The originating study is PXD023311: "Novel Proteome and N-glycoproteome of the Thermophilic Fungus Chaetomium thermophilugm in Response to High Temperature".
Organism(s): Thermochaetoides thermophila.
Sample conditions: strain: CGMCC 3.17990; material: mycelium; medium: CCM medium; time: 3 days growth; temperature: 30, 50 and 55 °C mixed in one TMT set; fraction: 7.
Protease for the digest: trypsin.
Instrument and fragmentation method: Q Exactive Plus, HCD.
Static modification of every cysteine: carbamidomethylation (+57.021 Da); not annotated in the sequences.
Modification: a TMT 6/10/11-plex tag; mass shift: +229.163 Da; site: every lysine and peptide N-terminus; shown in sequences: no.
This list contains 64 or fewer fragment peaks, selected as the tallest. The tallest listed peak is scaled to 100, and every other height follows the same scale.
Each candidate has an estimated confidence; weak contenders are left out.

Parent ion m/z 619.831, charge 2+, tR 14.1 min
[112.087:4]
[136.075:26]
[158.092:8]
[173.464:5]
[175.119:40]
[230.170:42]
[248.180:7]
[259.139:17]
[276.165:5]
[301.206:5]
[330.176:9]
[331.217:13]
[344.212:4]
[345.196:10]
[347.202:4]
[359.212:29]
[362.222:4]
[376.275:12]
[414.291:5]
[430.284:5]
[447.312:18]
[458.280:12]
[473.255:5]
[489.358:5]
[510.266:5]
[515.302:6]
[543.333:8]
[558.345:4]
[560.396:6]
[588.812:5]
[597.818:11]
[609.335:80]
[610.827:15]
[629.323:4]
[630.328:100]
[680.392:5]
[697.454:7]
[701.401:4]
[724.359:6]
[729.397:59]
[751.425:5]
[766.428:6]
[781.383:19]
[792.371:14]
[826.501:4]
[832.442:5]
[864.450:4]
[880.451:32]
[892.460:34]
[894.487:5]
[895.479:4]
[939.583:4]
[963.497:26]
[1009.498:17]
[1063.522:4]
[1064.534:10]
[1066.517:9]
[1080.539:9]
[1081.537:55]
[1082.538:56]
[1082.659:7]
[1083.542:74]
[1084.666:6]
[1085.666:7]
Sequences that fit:
* EVGDVYATR (confidence 99%)
PTMs: only the fixed ones; Share of listed intensity explained: 58%; Cleavages seen: 8 of 8; Source protein: 26S proteasome regulatory subunit-like protein (CTHT_0016490, G0S2A0); Species: Chaetomium thermophilum; Observed mass: 1237.647 Da
Labelled peaks: 112.087 (immonium R-NH3), 136.075 (immonium Y), 158.092 (y1-NH3), 175.119 (y1), 230.170 (tag ion), 259.139 (y2-NH3), 276.165 (y2), 330.176 (y3-NH3), 331.217 (a1), 347.202 (y3), 359.212 (b1), 430.284 (a2), 458.280 (b2), 510.266 (y4), 515.302 (b3), 609.335 (y5), 610.827 (parent-H2O^2+), 630.328 (b4), 701.401 (a5), 724.359 (y6), 729.397 (b5), 781.383 (y7), 880.451 (y8), 892.460 (b6), 963.497 (b7)